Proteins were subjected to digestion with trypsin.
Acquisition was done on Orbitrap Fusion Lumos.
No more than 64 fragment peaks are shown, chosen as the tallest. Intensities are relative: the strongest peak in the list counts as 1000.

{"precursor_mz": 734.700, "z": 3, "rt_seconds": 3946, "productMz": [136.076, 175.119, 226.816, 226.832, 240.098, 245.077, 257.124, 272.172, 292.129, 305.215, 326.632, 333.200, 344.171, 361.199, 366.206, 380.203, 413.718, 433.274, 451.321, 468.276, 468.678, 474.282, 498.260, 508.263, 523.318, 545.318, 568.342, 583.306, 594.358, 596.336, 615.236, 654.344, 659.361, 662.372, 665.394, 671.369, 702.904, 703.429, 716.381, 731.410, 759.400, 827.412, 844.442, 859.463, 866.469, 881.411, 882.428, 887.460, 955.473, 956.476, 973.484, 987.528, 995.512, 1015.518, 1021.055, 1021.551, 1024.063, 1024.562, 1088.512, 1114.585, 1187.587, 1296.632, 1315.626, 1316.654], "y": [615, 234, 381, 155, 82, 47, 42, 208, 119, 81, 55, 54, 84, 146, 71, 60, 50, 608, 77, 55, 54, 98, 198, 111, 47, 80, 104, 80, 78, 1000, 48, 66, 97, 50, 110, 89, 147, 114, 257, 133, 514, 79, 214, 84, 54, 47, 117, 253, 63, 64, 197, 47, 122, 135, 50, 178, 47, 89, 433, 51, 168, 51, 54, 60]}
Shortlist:
1. [TMTpro]-QYYQQVDEQGNALWR: 99%
PTMs: a TMTpro tag on the N-terminus; Chemical formula: C92[13C]7H145N25[15N]2O30; Calculated mass: 2201.0826 Da; Explained intensity: 65%
Fragment assignments: 596.336 b2, 136.076 immonium Y, 433.274 b1, 759.400 b3, 1088.512 y9, 716.381 y6, 887.460 b4, 175.119 y1, 844.442 y7, 973.484 y8, 1187.587 y10, 361.199 y2, 1015.518 b5, 731.410 a3, 292.129 int. YQ, 568.342 a2, 474.282 y3, 659.361 y5, 859.463 a4, 344.171 y2-NH3, 305.215 cleaved tag, 545.318 y4, 827.412 y7-NH3, 956.476 y8-H2O 13C, 955.473 y8-H2O, 1315.626 y11, 1114.585 b6, 987.528 a5, 245.077 int. DE, 257.124 int. QQ